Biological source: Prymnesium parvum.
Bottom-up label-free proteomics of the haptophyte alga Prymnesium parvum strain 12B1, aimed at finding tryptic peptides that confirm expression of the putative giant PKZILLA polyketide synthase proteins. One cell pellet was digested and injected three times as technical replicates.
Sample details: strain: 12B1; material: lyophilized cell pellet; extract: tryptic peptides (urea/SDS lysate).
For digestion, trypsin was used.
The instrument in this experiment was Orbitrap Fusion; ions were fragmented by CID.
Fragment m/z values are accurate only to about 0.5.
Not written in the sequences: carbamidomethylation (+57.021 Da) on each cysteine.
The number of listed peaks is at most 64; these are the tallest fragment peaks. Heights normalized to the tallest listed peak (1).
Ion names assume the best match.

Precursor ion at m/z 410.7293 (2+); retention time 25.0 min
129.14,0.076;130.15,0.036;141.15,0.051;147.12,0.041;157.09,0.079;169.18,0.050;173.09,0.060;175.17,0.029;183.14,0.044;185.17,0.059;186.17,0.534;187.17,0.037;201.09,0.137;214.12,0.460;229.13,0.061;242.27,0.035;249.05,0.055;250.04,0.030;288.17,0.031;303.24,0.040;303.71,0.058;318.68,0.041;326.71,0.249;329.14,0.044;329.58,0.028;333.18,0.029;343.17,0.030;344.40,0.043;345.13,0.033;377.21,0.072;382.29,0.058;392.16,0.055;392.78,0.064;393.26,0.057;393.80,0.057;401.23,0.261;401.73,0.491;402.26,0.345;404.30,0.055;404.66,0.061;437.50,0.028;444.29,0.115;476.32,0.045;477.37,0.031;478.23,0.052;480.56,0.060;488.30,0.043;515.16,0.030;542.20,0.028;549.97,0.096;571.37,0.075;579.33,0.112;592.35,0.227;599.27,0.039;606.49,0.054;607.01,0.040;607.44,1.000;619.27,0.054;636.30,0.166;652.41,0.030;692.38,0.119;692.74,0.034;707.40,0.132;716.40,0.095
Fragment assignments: 147.12 is y(1) +K | 345.13 is y(3) +TP | 444.29 is y(4) +V | 607.44 is y(5) +Y | 214.12 is b(2) +NV | 377.21 is b(3) +Y | 476.32 is b(4) +V | 129.14 is y(1)-H2O | 186.17 is a(2) | 401.73 is precursor-H2O++
Peptide matches:
#1 NVYVTPK (75%)
#2 something unlisted (25%)